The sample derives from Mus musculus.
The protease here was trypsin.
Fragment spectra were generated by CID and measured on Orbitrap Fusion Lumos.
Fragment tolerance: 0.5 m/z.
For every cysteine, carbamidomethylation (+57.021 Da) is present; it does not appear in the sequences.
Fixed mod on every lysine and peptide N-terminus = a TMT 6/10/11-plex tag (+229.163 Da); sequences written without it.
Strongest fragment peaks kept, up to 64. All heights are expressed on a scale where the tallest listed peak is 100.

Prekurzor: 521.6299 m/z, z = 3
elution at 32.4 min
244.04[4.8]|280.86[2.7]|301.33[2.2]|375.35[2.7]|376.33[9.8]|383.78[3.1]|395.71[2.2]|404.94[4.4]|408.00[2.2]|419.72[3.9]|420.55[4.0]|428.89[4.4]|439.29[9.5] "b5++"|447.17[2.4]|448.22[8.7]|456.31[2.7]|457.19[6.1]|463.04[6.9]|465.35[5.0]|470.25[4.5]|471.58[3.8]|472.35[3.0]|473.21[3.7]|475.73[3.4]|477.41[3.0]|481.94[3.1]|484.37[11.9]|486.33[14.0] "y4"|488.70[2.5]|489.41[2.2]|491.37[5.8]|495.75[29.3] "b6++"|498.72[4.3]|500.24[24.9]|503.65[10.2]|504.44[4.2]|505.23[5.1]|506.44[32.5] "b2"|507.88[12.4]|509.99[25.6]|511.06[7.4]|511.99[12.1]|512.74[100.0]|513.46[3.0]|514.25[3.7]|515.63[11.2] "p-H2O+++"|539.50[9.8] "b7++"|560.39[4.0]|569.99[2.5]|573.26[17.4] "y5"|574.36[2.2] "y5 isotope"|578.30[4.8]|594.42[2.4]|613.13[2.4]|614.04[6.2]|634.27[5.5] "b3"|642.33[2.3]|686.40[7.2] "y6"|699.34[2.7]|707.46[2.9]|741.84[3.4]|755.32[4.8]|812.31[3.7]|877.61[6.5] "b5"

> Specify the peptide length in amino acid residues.
Residue count: 11.

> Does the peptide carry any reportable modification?
The answer is no.

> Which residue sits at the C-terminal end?
The residue is arginine (R).

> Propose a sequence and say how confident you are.
YLQDQLSPLTR (confidence 99%)

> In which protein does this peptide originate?
TNFAIP3-interacting protein 1 (Tnip1, Q9WUU8), residues 410 to 420.

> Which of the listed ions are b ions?
b2, b3, b5, b6 and b7.

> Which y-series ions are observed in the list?
y4, y5 and y6.

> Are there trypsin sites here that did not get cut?
None present.